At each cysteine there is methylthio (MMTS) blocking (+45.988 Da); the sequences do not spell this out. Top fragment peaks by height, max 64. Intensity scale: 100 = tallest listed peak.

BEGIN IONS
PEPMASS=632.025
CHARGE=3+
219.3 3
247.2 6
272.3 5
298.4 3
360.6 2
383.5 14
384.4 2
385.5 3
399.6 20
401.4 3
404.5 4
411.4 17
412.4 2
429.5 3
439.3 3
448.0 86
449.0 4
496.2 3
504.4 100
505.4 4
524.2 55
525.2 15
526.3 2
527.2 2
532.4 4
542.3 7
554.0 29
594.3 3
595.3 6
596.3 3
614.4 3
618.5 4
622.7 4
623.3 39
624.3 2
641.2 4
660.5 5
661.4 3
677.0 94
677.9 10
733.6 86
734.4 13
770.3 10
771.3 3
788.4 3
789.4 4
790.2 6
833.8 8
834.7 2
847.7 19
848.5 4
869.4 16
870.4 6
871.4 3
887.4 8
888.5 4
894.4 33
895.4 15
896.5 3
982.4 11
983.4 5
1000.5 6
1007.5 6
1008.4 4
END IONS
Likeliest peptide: EADILVFVLPHQFIPR, 99%
PTMs: none | Molecular formula: C91H140N22O22 | Explained intensity: 81% | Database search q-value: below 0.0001
Labelled peaks:
y4: 532.4
y5 +Q: 660.5
y6^2 +H: 399.6
y7 +P: 894.4
y7^2: 448.0
y8 +L: 1007.5
y8^2: 504.4
y9^2 +V: 554.0
y11^2 +VF: 677.0
y12^2 +L: 733.6
y14^2 +DI: 847.7
b5: 542.3
b6 +V: 641.2
b7 +F: 788.4
b8 +V: 887.4
b9 +L: 1000.5
b5-H2O: 524.2
b6-H2O: 623.3
b7-H2O: 770.3
b8-H2O: 869.4
b9-H2O: 982.4
b5-H2O+i: 525.2
b6-H2O+i: 624.3
y5+i: 661.4
b7-H2O+i: 771.3
b8-H2O+i: 870.4
b8+i: 888.5
y7+i: 895.4
b9-H2O+i: 983.4
y8+i: 1008.4

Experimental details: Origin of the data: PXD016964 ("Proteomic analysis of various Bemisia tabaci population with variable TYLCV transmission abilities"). Organism: Bemisia tabaci. Conditions of this sample: material: whole adult insects; medium: cotton seedlings. The peptides come from proteins digested with trypsin. Measurements were performed with LTQ Orbitrap Velos as the instrument. Fragment m/z values are accurate only to about 0.5.